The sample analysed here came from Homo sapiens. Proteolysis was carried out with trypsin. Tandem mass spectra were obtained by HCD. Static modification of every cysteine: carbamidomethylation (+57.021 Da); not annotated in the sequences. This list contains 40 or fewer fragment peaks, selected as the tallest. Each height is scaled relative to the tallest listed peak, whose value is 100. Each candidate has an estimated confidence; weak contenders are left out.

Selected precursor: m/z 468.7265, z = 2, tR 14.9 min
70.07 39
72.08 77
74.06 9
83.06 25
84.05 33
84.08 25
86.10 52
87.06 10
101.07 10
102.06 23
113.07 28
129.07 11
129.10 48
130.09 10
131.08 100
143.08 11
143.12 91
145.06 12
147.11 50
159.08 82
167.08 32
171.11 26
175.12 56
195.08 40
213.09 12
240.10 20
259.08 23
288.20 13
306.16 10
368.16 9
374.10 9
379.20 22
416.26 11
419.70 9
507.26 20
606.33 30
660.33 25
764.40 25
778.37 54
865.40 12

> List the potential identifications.
ASGDVQTMK, 0.99

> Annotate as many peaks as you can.
imm(V) 72.08, imm(T) 74.06, imm(Q-NH3) 84.05, imm(K-NH3) 84.08, imm(Q) 101.07, y1-H2O 129.10, y1-NH3 130.09, a2 131.08, y1 147.11, b2 159.08, y3 379.20, y4 507.26, y5 606.33, y7 778.37, y8 865.40

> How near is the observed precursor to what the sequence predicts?
Theoretical m/z = 468.7264, thus error = +0.2 ppm.